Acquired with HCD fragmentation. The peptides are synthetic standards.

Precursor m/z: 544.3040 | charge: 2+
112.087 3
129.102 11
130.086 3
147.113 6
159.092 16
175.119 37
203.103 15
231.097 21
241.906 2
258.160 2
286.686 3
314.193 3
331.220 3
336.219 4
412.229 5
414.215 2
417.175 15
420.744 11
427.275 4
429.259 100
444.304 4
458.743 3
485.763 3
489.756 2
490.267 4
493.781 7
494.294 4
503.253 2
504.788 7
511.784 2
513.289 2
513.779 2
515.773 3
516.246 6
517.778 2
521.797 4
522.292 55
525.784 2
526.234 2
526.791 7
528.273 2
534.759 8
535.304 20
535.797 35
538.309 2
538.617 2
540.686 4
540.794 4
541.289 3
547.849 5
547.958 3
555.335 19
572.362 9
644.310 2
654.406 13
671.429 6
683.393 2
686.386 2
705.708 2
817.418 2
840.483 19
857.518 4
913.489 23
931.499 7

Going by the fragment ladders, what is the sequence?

For the precursor at m/z 544.3040 in charge state 2+, the neutral mass is 1086.593 Da.

y ladder, starting at 19.018 for water plus a proton, read from the C-terminus:
y1 175.119: +156.101 = R
y2 331.220: +156.101 = R
y3 444.304: +113.084 = L/I
y4 572.362: +128.058 = Q
y5 671.429: +99.067 = V
y6 857.518: +186.089 = W
Mass difference, last y ion to MH+: 230.08 = a gap consistent with E + T

b series read N-terminus first; origin at a proton (1.007):
b2 231.097: +230.090 = a gap consistent with E + T, or M + V
b3 417.175: +186.078 = W
b4 516.246: +99.071 = V
b5 644.310: +128.064 = Q
b7 913.489: +269.179 = a gap consistent with L/I + R
MH+ minus water minus the last b ion: 156.10 = R

These steps get as far as <gap 230.090>WVQLRR, leaving the gaps open. I and L are not distinguished.

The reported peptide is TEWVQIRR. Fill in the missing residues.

230.090: TE, 230.090 by calculation
Total: 1086.593 Da calculated, 1086.593 Da from the precursor.

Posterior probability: 99%
Labelled peaks:
  175.119 y1
  331.220 y2
  444.304 y3
  572.362 y4
  286.686 y4²⁺
  671.429 y5
  336.219 y5²⁺
  857.518 y6
  429.259 y6²⁺
  493.781 y7²⁺
  231.097 b2
  417.175 b3
  516.246 b4
  644.310 b5
  913.489 b7
  314.193 y2-NH3
  427.275 y3-NH3
  555.335 y4-NH3
  654.406 y5-NH3
  840.483 y6-NH3
  420.744 y6-NH3²⁺
  203.103 a2
  535.304 p-H2O²⁺
  535.797 p-NH3²⁺
  414.215 int(WVQ)
  112.087 immonium R-NH3
  159.092 immonium W